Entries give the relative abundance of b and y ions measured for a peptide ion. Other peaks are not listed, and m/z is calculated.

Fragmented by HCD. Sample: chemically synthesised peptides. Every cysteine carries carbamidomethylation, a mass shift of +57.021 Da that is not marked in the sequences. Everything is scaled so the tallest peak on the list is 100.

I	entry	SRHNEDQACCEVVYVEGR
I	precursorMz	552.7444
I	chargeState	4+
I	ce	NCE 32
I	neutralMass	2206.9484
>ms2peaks
175.119   8% y1
230.629   1% y4²⁺
232.140   22% y2
244.140   4% b2
289.795   1% b7³⁺
312.161   5% y5²⁺
313.474   2% b8³⁺
361.183   28% y3
361.695   2% y6²⁺
366.818   2% b9³⁺
370.160   3% b6²⁺
381.199   3% b3
434.189   25% b7²⁺
460.251   44% y4
469.707   32% b8²⁺
495.242   3% b4
549.723   35% b9²⁺
623.315   100% y5
629.738   20% b10²⁺
694.259   78% b11²⁺
722.383   64% y6
739.312   10% b6
743.794   24% b12²⁺
793.328   4% b13²⁺
821.452   11% y7
867.370   6% b7
938.407   14% b8
950.494   1% y8
1098.438   5% b9
1387.511   2% b11
$$$$

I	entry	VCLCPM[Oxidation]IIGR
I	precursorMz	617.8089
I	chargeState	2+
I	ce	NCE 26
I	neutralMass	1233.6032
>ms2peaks
175.119   4% y1
232.140   14% y2
260.106   71% b2
345.224   7% y3
351.702   3% y6²⁺
373.190   27% b3
431.717   7% y7²⁺
458.309   3% y4
488.259   5% y8²⁺
533.221   13% b4
568.275   34% y9²⁺
605.344   1% y5
702.397   100% y6
777.309   1% b6
862.427   63% y7
890.393   3% b7
975.511   81% y8
1003.477   3% b8
1135.542   3% y9
$$$$

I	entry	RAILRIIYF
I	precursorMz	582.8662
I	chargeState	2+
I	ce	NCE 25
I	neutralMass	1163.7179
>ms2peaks
166.086   33% y1
305.711   22% b5²⁺
329.150   54% y2
362.253   18% b6²⁺
418.795   30% b7²⁺
500.327   100% b8²⁺
937.587   10% y7
1008.624   27% y8
$$$$

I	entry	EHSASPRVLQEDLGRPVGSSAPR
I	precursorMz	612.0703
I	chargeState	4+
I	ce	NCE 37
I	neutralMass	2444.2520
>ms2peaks
175.119   7% y1
267.109   31% b2
492.273   7% y10²⁺
548.815   48% y11²⁺
574.294   5% y6
645.357   13% y18³⁺
670.849   5% y13²⁺
674.368   13% y19³⁺
698.047   31% y20³⁺
727.057   100% y21³⁺
734.879   7% y14²⁺
770.416   26% y8
791.421   8% y15²⁺
840.955   5% y16²⁺
$$$$

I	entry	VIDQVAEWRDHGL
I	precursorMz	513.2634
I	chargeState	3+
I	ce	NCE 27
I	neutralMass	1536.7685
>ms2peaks
132.102   4% y1
189.123   1% y2
213.160   14% b2
326.182   2% y3
328.187   2% b3
392.198   2% y6²⁺
441.209   1% y4
456.245   2% b4
456.720   1% y7²⁺
492.238   6% y8²⁺
541.773   9% y9²⁺
605.802   10% y10²⁺
663.315   100% y11²⁺
719.857   25% y12²⁺
783.390   6% y6
912.432   4% y7
983.469   10% y8
1082.538   5% y9
$$$$

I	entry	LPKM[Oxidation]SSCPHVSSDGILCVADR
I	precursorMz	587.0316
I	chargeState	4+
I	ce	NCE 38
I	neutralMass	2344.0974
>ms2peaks
175.119   52% y1
181.095   2% y3²⁺
211.144   9% b2
290.146   8% y2
310.645   10% y5²⁺
339.239   6% b3
361.183   54% y3
367.187   5% y6²⁺
460.251   64% y4
527.744   16% b9²⁺
573.307   1% b5
577.278   9% b10²⁺
620.282   100% y5
620.794   4% b11²⁺
660.339   5% b6
721.824   7% b13²⁺
733.366   31% y6
750.334   34% b14²⁺
806.877   9% b15²⁺
820.369   2% b7
$$$$

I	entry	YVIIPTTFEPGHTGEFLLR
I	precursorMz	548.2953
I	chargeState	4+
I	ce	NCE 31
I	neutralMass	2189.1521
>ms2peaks
175.119   10% y1
263.139   36% b2
288.203   5% y2
376.223   16% b3
401.287   4% y3
486.767   15% y8²⁺
489.307   5% b4
515.277   3% y9²⁺
548.355   12% y4
563.804   100% y10²⁺
628.325   8% y11²⁺
701.859   13% y12²⁺
734.420   22% y6
752.383   4% y13²⁺
835.467   22% y7
972.526   4% y8
1029.548   5% y9
1126.600   28% y10
$$$$

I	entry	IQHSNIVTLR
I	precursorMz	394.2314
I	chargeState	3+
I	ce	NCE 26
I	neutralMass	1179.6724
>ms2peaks
175.119   16% y1
195.129   2% y3²⁺
242.150   1% b2
244.663   3% y4²⁺
288.203   8% y2
290.646   9% b5²⁺
347.188   4% b6²⁺
379.209   5% b3
389.251   100% y3
466.241   3% b4
470.272   2% y8²⁺
488.319   56% y4
534.301   2% y9²⁺
580.284   28% b5
601.403   5% y5
693.368   31% b6
715.446   2% y6
802.478   6% y7
$$$$

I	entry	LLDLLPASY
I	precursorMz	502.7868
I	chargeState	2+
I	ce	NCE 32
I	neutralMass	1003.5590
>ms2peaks
182.081   72% y1
227.175   31% b2
269.113   70% y2
342.202   100% b3
437.203   61% y4
455.286   52% b4
$$$$

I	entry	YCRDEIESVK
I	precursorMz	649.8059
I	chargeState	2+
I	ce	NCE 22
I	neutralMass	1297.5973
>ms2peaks
147.113   77% y1
246.181   27% y2
333.213   67% y3
462.256   16% y4
480.202   7% b3
483.703   7% b7²⁺
488.259   6% y8²⁺
527.219   30% b8²⁺
575.340   19% y5
576.753   10% b9²⁺
595.229   18% b4
704.383   13% y6
724.272   32% b5
819.409   5% y7
837.356   18% b6
966.399   77% b7
1053.431   48% b8
1152.499   100% b9
$$$$

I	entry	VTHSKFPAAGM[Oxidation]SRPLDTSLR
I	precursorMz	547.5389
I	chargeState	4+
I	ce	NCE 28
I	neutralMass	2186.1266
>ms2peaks
175.119   12% y1
201.123   28% b2
338.182   8% b3
350.692   17% b6²⁺
399.219   17% b7²⁺
416.884   2% y11³⁺
425.214   6% b4
434.737   34% b8²⁺
440.563   4% y12³⁺
470.256   14% b9²⁺
476.283   19% y4
479.277   5% y8²⁺
496.593   98% y14³⁺
498.767   5% b10²⁺
545.615   13% y15³⁺
553.309   14% b5
571.291   7% b16³⁺
591.310   6% y5
596.311   15% y10²⁺
615.800   5% b12²⁺
617.324   23% y17³⁺
624.822   58% y11²⁺
660.340   100% y12²⁺
663.011   86% y18³⁺
695.859   44% y13²⁺
696.693   22% y19³⁺
700.378   27% b6
744.385   58% y14²⁺
801.446   5% y7
817.920   11% y15²⁺
881.967   4% y16²⁺
$$$$

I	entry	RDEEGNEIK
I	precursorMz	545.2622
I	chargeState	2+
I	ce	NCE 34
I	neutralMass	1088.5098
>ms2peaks
147.113   48% y1
260.197   34% y2
415.667   8% b7²⁺
587.242   7% b5
701.285   33% b6
830.328   100% b7
943.412   13% b8
$$$$

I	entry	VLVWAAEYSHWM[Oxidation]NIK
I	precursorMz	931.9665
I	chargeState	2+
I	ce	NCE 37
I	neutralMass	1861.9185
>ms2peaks
147.113   6% y1
213.160   100% b2
260.197   3% y2
312.228   20% b3
374.240   3% y3
498.307   4% b4
521.275   9% y4
707.354   5% y5
932.488   6% b8
1094.509   5% y8
1365.626   5% y11
$$$$